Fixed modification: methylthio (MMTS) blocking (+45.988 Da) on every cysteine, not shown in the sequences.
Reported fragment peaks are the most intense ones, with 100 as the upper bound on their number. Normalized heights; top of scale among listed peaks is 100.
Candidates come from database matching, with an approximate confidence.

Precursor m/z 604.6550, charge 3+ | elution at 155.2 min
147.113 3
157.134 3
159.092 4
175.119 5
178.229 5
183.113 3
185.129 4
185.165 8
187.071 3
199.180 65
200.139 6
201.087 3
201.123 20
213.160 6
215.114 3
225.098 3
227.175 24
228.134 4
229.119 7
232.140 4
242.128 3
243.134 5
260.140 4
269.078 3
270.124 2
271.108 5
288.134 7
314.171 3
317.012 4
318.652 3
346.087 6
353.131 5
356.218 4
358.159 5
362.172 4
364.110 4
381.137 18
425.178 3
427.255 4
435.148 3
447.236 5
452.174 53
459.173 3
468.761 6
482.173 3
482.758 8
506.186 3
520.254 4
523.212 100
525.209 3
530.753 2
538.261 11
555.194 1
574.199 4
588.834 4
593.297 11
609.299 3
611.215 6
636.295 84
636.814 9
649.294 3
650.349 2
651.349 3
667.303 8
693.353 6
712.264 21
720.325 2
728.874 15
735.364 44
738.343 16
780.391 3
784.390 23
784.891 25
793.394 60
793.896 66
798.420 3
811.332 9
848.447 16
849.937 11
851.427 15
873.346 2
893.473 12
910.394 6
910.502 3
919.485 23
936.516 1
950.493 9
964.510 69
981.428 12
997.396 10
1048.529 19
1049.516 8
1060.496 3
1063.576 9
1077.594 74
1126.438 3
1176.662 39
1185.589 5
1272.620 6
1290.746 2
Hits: {"LIEALSHEAIVLAACGR": 0.99}
From protein: Protein RCC2 (Rcc2, Q8BK67) | Residues whose order the peaks leave open: none
Explained peaks:
ion	m/z
y5	523.212
y6	636.295
b10	1077.594
b9	964.510
y15++ 13C	793.896
a2	199.180
y15++	793.394
y4	452.174
y7	735.364
b11	1176.662
y15-H2O++ 13C	784.891
b2	227.175
y9	919.485
y15-H2O++	784.390
internal LS	201.123
y10	1048.529
y3	381.137
y8	848.447
y14++	728.874
b8	893.473
y11++	593.297
y16++	849.937
y12++	636.814
b9++	482.758
internal IV-CO	185.165
y12	1272.620
y13++	693.353
internal IV	213.160
y11	1185.589
internal IE	243.134
b8++	447.236
y1	175.119
internal AL	185.129
b4	427.255
b11++	588.834
y3-NH3	364.110
b3	356.218
y2	232.140
internal SHEA	425.178
internal IEA	314.171
internal SH	225.098
y6++	318.652
internal AL-CO	157.134
internal LS-H2O	183.113
internal EA	201.087
y5-NH3	506.186
y2-NH3	215.114
y4-NH3	435.148
a9	936.516
Another precursor seems to contribute: DIDDDLEGEVTEECGK, charge 3, m/z 604.91; its peaks: y1 147.113, b2 229.119, y3 353.131, b4 459.173, y4 482.173, b5 574.199, y5 611.215, y6 712.264, y7 811.332, b8 873.346, y9 997.396, y10 1126.438

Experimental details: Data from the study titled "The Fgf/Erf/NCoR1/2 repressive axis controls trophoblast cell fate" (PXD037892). The biological material was derived from Mus musculus. Conditions of this sample: strain: TSGFP trophoblast stem cell line; material: trophoblast stem cells; genotype: Tbl1x-3xFlag overexpression; treatment: PD0325901; dose: 3 µM; extract: anti-FLAG co-immunoprecipitation of nuclear extract, on-bead digest; method: Orbitrap Fusion Lumos. Proteins were subjected to digestion with trypsin. Fragmentation technique: HCD.